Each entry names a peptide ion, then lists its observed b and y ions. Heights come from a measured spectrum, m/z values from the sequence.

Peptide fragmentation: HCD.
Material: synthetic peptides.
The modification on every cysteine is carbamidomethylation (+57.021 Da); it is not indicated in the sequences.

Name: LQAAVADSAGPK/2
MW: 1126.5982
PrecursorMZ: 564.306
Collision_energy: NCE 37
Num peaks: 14
147.113 40 y1
242.150 999 b2
244.166 300 y2
301.187 639 y3
313.187 360 b3
372.224 250 y4
384.224 50 b4
459.256 480 y5
574.283 250 y6
645.320 649 y7
744.389 370 y8
815.426 390 y9
886.463 889 y10
1014.521 10 y11

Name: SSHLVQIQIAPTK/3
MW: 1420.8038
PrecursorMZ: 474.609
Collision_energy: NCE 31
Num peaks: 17
147.113 859 y1
248.160 110 y2
312.130 180 b3
326.674 190 b6^2+
345.213 999 y3
383.216 100 b7^2+
416.250 589 y4
425.214 440 b4
447.246 110 b8^2+
524.283 500 b5
529.334 629 y5
638.356 30 b12^2+
652.341 799 b6
657.393 360 y6
765.425 150 b7
770.477 120 y7
893.484 70 b8

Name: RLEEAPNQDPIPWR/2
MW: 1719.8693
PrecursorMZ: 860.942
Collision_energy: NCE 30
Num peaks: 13
175.119 50 y1
399.235 30 b3
458.251 40 y3
528.278 60 b4
599.315 30 b5
668.388 999 y5
1053.496 879 b9
1122.569 20 y9
1193.606 30 y10
1263.633 60 b11
1322.649 20 y11
1546.765 10 b13
1564.775 10 y13

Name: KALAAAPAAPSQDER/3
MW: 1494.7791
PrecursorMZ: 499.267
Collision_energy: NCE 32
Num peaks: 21
175.119 60 y1
263.671 20 b6^2+
304.162 320 y2
312.197 170 b7^2+
347.716 30 b8^2+
366.170 669 y6^2+
384.261 40 b4
401.688 60 y7^2+
419.188 60 y3
455.298 90 b5
485.733 30 y9^2+
526.335 639 b6
547.247 120 y4
623.388 50 b7
634.279 380 y5
694.425 519 b8
731.332 999 y6
765.462 270 b9
802.369 120 y7
873.406 60 y8
970.459 20 y9

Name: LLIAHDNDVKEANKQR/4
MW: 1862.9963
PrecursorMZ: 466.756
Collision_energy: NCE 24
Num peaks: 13
227.175 110 b2
324.858 30 y8^3+
437.249 30 y7^2+
485.243 190 y12^3+
486.783 100 y8^2+
508.922 230 y13^3+
546.617 999 y14^3+
584.311 360 y15^3+
601.318 20 y10^2+
658.831 60 y11^2+
727.361 50 y12^2+
745.395 20 y6
762.879 60 y13^2+

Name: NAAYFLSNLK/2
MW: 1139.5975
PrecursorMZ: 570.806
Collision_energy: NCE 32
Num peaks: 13
147.113 80 y1
186.087 999 b2
257.124 629 b3
260.197 70 y2
374.240 140 y3
420.188 50 b4
442.747 20 y7^2+
461.272 390 y4
574.356 400 y5
721.424 659 y6
884.488 719 y7
955.525 629 y8
1026.562 40 y9

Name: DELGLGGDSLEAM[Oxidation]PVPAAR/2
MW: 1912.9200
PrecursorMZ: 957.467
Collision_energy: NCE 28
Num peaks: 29
175.119 60 y1
245.077 170 b2
246.156 50 y2
317.193 20 y3
358.161 80 b3
414.246 999 y4
415.182 380 b4
528.266 120 b5
585.288 60 b6
610.367 659 y6
642.309 30 b7
693.838 30 y14^2+
750.380 70 y15^2+
757.403 180 y7
778.891 130 y16^2+
828.440 260 y8
835.433 160 y17^2+
844.368 50 b9
957.482 639 y9
1070.566 100 y10
1086.495 70 b11
1157.598 170 y11
1272.625 70 y12
1304.568 90 b13
1329.647 160 y13
1386.668 420 y14
1499.752 30 y15
1500.689 70 b15
1556.774 50 y16

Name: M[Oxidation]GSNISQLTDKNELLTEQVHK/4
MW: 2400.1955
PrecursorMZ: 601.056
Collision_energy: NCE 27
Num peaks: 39
147.113 206 y1
205.064 206 b2
284.172 118 y2
292.096 29 b3
371.198 264 y6^2+
383.240 59 y3
406.139 118 b4
427.740 176 y7^2+
446.917 59 y11^3+
484.282 29 y8^2+
485.260 29 y12^3+
511.299 147 y4
518.942 88 y13^3+
519.223 264 b5
556.637 88 y14^3+
596.287 59 b11^2+
599.323 118 y15^3+
605.825 59 y10^2+
606.255 29 b6
628.334 411 y16^3+
640.341 382 y5
653.309 88 b12^2+
666.029 88 y17^3+
669.872 88 y11^2+
704.043 147 y18^3+
717.830 500 b13^2+
727.386 235 y12^2+
733.053 147 y19^3+
734.314 147 b7
741.389 999 y6
752.061 176 y20^3+
774.372 88 b14^2+
777.910 411 y13^2+
834.452 323 y14^2+
847.398 29 b8
854.473 529 y7
898.481 147 y15^2+
941.997 176 y16^2+
967.557 59 y8

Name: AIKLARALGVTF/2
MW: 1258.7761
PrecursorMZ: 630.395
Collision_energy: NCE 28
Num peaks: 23
166.086 320 y1
185.128 140 b2
267.134 999 y2
313.223 70 b3
366.202 30 y3
419.287 80 b8^2+
423.224 70 y4
426.307 180 b4
447.798 100 b9^2+
497.332 440 b10^2+
538.335 959 y10^2+
547.856 739 b11^2+
594.877 80 y11^2+
653.446 80 b6
724.483 60 b7
763.446 100 y7
834.483 450 y8
837.567 270 b8
894.588 120 b9
947.567 579 y9
993.657 739 b10
1075.662 280 y10
1094.704 60 b11

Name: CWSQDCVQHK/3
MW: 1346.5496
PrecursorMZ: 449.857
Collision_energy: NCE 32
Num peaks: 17
147.113 709 y1
256.153 70 y4^2+
284.172 999 y2
336.168 290 y5^2+
347.117 529 b2
393.682 140 y6^2+
412.230 450 y3
434.149 320 b3
457.711 70 y7^2+
501.227 749 y8^2+
511.299 519 y4
562.208 120 b4
671.329 480 y5
677.235 150 b5
786.356 919 y6
914.415 50 y7
1001.447 140 y8

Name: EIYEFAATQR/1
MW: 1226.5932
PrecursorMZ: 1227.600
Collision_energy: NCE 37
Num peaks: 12
175.119 979 y1
243.134 999 b2
303.178 290 y2
404.225 150 y3
406.197 639 b3
475.262 140 y4
535.240 549 b4
546.299 170 y5
682.308 200 b5
693.368 649 y6
753.345 140 b6
1098.558 190 y9

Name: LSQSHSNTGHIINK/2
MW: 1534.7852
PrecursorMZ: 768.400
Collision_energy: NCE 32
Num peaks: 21
147.113 110 y1
261.156 999 y2
374.240 559 y3
487.324 120 y4
525.242 949 b10^2+
553.273 90 b5
560.797 130 y10^2+
581.784 390 b11^2+
638.326 160 b12^2+
640.305 90 b6
668.342 80 y12^2+
695.347 170 b13^2+
711.858 180 y13^2+
754.348 110 b7
912.417 160 b9
983.527 320 y9
1049.476 440 b10
1120.586 150 y10
1162.560 270 b11
1207.618 130 y11
1275.644 220 b12

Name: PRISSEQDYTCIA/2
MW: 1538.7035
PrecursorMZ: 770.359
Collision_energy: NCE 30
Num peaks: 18
203.139 290 y2
254.161 120 b2
363.170 260 y3
367.245 70 b3
454.277 80 b4
457.222 559 b8^2+
464.217 40 y4
538.754 430 b9^2+
541.309 70 b5
589.278 410 b10^2+
669.293 569 b11^2+
670.352 240 b6
725.835 80 b12^2+
798.410 310 b7
913.437 999 b8
1076.501 490 b9
1177.548 500 b10
1337.579 370 b11